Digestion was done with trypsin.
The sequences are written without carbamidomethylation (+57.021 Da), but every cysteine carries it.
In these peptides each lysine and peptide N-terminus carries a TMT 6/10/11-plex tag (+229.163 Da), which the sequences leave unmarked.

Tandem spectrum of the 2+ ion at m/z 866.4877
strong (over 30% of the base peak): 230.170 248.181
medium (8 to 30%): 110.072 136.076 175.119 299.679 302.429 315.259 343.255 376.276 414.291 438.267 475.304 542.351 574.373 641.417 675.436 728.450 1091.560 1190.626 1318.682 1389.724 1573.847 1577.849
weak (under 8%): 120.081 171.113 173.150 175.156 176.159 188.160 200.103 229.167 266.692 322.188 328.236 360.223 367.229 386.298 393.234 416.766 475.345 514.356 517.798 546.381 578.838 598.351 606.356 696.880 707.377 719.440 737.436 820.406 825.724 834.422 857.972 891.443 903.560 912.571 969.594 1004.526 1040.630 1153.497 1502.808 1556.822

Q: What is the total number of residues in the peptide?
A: The peptide has 14 residues.

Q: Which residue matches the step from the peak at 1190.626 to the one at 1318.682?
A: The gap is 128.056, which matches glutamine (Q), residue mass 128.059.

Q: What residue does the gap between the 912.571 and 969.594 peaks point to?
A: It works out to 57.023, which fits glycine (G) (residue mass 57.021).

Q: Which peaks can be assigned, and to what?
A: 175.12: y1, 322.19: y2, 820.41: y7, 891.44: y8, 1004.53: y9, 1091.56: y10, 1190.63: y11, 1318.68: y12, 1389.72: y13, 343.26: b1, 414.29: b2, 542.35: b3, 641.42: b4, 728.45: b5, 912.57: b7, 969.59: b8, 1040.63: b9, 315.26: a1, 386.30: a2, 514.36: a3, 857.97: precursor-NH3^2, 200.10: int. AGA, 120.08: imm. F, 230.17: intact tag

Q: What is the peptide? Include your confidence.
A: IAQVSLAGAQQNFR (almost certain, 99%)